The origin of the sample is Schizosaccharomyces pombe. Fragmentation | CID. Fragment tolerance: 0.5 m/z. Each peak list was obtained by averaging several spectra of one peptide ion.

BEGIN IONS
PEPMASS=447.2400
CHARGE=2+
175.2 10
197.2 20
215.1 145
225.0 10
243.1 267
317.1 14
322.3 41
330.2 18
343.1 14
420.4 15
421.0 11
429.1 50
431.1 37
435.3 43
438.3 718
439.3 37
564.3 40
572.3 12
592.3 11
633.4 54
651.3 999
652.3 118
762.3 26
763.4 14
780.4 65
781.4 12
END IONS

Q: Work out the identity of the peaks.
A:
322.3	y2 +FR
435.3	y3 +L
564.3	y4 +E
651.3	y5 +S
780.4	y6 +E
243.1	b2 +IE
330.2	b3 +S
572.3	b5 +EL
633.4	y5-H2O
762.3	y6-H2O
215.1	a2
438.3	precursor-H2O++
652.3	y5 isotope
781.4	y6 isotope

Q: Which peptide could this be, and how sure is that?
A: IESELFR
Probability: 0.99

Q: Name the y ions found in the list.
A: y2, y3, y4, y5 and y6.

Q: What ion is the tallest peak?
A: The peak at m/z 651.3 is the ion y5, which here means the last 5 residues (SELFR), charge 1+.

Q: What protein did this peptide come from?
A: Cytochrome b-c1 complex subunit 2, mitochondrial (qcr2, P78761), residues 143 to 149.